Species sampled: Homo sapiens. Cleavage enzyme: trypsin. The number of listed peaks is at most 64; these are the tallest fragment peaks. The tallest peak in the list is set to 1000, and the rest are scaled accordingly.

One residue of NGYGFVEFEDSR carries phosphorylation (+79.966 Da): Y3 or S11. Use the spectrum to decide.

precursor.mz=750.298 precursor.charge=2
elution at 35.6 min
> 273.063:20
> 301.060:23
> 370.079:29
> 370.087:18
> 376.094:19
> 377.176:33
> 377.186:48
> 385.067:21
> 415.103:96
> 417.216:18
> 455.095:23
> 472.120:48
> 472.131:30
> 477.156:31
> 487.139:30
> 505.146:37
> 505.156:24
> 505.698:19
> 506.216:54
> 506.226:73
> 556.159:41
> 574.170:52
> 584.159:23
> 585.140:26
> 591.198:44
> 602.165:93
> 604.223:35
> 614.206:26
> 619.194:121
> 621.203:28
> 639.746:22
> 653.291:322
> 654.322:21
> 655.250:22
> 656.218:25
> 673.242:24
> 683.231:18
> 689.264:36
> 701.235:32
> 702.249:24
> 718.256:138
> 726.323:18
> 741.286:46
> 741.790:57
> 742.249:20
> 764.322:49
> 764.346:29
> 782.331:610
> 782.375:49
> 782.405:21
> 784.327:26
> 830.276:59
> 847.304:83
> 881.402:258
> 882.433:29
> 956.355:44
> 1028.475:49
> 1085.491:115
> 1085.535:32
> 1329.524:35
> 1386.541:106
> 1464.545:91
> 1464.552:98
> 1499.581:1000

Localized to Y3: NGY(ph)GFVEFEDSR. Looking at y5 at 653.291, y6 at 782.331 and y7 at 881.402, the match is with Y3, not with S11.

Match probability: 99%
Ion assignments: {"273.063": "int(GY(ph)-CO)", "301.060": "int(GY(ph))", "377.176": "y3", "415.103": "b3", "455.095": "b4-NH3", "472.120": "b4", "505.146": "int(GY(ph)GF)", "506.216": "y4", "506.226": "y8-NH3^2+", "591.198": "a5", "602.165": "b5-NH3", "619.194": "b5", "653.291": "y5", "701.235": "b6-NH3", "718.256": "b6", "741.286": "prec-H2O^2+", "741.790": "prec-NH3^2+", "764.322": "y6-H2O", "782.331": "y6", "830.276": "b7-NH3", "847.304": "b7", "881.402": "y7", "1028.475": "y8", "1085.491": "y9", "1499.581": "prec"}